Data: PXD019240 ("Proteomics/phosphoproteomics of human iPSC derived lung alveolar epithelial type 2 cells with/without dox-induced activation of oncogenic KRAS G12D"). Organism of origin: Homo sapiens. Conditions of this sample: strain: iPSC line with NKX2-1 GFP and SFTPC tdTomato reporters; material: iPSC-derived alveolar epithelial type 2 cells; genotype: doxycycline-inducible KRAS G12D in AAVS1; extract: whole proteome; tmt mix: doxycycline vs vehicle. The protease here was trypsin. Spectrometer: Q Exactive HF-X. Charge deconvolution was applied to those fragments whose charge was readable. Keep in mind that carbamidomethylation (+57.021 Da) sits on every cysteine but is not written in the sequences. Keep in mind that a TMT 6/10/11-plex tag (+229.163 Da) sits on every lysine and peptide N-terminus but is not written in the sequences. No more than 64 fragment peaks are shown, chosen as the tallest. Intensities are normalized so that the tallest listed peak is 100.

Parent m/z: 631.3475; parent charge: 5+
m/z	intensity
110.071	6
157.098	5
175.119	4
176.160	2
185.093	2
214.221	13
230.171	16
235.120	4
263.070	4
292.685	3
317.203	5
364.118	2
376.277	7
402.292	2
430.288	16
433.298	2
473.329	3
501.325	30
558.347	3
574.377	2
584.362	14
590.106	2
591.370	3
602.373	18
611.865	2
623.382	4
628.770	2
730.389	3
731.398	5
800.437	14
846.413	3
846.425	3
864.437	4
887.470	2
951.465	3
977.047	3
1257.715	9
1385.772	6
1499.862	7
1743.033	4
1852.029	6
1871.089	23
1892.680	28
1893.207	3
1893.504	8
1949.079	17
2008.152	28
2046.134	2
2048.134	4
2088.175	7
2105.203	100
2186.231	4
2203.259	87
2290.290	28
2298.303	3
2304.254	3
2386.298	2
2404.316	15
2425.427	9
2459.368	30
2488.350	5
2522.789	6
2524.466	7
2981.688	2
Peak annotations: 376.277 (y1 +K); 591.370 (y3 +SQ); 1257.715 (y9); 1385.772 (y10 +Q); 1743.033 (y11 +K); 1871.089 (y12 +Q); 2008.152 (y13 +H); 2105.203 (y14 +P); 2404.316 (y17 +DSP); 317.203 (b1 +S); 430.288 (b2 +L); 501.325 (b3 +A); 602.373 (b4 +T); 864.437 (b6 +M(ox)D); 951.465 (b7 +S); 2088.175 (y14-NH3); 2386.298 (y17-H2O); 584.362 (b4-H2O); 731.398 (b5-H2O); 800.437 (b6-CH4SO); 846.425 (b6-H2O); 887.470 (b7-CH4SO); 402.292 (a2); 473.329 (a3); 574.377 (a4); 157.098 (int SP-CO); 185.093 (int SP); 235.120 (int PH); 263.070 (int M(ox)D); 364.118 (int TM(ox)D); 623.382 (int HQK); 110.071 (Imm-H); 230.171 (cleaved tag)
ID: SLATM(ox)DSPPHQKQPQRGEVSQK
Confidence: 0.99
Elemental formula: C126[13C]12H229N36[15N]3O42S
Calculated monoisotopic mass: 3151.7017 Da
Precursor error: -0.2 ppm
Explained intensity: 55%
Cleavages seen: 15 of 21
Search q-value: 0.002
From protein: Mediator of DNA damage checkpoint protein 1 (MDC1, Q14676)